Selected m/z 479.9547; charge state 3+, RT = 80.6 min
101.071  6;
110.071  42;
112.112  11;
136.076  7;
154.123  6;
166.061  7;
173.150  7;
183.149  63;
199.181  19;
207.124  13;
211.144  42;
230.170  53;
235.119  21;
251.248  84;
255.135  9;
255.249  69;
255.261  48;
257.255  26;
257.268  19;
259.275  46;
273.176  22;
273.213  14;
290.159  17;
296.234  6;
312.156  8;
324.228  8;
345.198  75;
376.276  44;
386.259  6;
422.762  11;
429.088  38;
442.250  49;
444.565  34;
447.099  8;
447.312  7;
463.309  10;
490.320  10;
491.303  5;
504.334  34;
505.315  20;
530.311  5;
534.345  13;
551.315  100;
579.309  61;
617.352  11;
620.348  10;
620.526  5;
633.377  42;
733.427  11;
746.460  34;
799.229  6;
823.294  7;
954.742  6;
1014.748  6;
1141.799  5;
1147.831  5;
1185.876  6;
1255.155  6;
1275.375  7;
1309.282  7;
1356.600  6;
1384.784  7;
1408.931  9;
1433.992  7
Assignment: [+229.1629]-DPHILEGAK[+229.1629] (very high)
Modifications: a TMT 6/10/11-plex tag on the N-terminus and a TMT 6/10/11-plex tag on K9
Molecular formula: C59[13C]8H110N14[15N]2O18
Calculated monoisotopic mass: 1436.8393 Da
Precursor error: +2.1 ppm
Bonds covered: 8 of 8
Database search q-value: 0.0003
From protein: SRA stem-loop interacting RNA binding protein (A0A3Q2CX79)
Organism: Cyprinodon variegatus
Order taken from the database: none
Ions assigned: imm. H at 110.071, whole tag at 230.170, b3(2+) at 290.159, b1 at 345.198, y1 at 376.276, b2 at 442.250, y2 at 447.312, y3 at 504.334, a3 at 551.315, b3 at 579.309, y4 at 633.377, y5 at 746.460

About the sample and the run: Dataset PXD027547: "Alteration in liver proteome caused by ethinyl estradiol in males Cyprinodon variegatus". Source organism: Cyprinodon variegatus. Experimental condition: run type: fraction series; material: liver; sex: male; TMT mix: 5 ethinyl estradiol 100 ng/L pools and 5 solvent control (DMSO) pools; time: 7 days exposure. Proteins were subjected to digestion with trypsin. Data acquired on LTQ Orbitrap Elite.